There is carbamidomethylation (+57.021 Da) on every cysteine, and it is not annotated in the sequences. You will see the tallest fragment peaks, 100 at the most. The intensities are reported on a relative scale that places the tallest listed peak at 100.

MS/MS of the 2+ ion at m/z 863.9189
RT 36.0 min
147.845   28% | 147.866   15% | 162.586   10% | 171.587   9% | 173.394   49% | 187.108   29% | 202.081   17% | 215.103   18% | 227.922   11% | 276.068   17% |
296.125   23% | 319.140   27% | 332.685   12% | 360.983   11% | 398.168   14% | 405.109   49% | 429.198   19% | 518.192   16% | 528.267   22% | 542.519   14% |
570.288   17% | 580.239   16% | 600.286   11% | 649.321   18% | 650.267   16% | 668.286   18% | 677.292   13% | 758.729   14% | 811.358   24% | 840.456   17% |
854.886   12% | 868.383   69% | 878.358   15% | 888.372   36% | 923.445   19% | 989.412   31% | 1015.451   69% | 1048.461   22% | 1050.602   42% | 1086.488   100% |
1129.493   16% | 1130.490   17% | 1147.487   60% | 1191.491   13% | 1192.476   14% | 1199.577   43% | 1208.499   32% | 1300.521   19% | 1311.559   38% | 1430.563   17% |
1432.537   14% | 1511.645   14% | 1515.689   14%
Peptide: VLDEAIAFGGSTFEDR
Confidence: 90%
Could also be: nothing close
Mods: none
Theoretical neutral mass: 1725.8210 Da
Intensity explained: 29%
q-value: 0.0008
Protein match: Formamidopyrimidine-DNA glycosylase (mutM, A0A0D8FYF8)
Residues: 221-236
Species: Ferrimicrobium acidiphilum
Measured neutral mass: 1725.823 Da
Matched peaks: 202.08 (int(GGS)), 429.20 (int(LDEA)), 528.27 (b5), 600.29 (y11++), 811.36 (y7), 868.38 (y8), 1015.45 (y9), 1086.49 (y10), 1199.58 (y11)

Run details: Sample source (organism): Ferrimicrobium acidiphilum DSM 19497. Sample conditions: run type: fraction series; strain: DSM 19497; material: cells; fraction: basic reverse phase fraction 10. Protein digestion was performed with trypsin. Tandem mass spectra were obtained on Orbitrap Fusion by means of HCD fragmentation.